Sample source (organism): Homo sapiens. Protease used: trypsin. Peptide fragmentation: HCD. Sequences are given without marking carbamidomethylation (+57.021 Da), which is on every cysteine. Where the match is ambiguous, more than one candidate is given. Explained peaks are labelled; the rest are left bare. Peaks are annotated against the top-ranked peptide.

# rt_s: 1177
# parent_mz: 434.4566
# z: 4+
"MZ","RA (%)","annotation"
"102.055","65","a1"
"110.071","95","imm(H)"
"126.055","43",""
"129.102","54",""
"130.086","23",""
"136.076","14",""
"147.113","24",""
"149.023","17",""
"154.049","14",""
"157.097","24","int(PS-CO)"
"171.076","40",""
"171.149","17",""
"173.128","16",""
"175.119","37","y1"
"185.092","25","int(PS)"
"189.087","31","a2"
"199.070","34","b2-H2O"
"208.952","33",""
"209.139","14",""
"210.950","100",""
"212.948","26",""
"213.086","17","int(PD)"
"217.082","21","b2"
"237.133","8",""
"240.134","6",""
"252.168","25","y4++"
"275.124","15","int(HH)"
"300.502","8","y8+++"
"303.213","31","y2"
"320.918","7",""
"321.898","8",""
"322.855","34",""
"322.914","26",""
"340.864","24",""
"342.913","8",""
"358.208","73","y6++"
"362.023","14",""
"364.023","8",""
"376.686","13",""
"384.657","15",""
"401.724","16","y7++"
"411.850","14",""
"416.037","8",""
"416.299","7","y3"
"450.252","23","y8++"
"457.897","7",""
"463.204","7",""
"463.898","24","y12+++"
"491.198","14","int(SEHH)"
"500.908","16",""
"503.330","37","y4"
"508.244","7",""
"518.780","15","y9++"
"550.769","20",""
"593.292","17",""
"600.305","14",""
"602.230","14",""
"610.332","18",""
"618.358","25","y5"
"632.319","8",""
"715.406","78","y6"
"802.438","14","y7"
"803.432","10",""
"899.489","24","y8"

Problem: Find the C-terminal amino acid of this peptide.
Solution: Arginine, written R.

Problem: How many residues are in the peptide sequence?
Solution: It has 15 residues.

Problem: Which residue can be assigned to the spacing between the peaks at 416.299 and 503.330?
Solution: Observed 87.031, residue mass 87.032, matched to serine (S).

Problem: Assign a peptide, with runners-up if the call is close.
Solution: ESESEHHPSPDSIKR
Conf.: firm

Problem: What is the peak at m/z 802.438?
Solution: m/z 802.438 is labelled y7, which refers to the last 7 residues (SPDSIKR), charge 1+.

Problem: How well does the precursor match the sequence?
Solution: Compared with the calculated m/z (434.4565), the error amounts to +0.2 ppm.

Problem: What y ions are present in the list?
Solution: y1, y2, y3, y4, y5, y6, y7, y8, y9 and y12.

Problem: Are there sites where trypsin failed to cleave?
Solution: Yes, 1: after K14.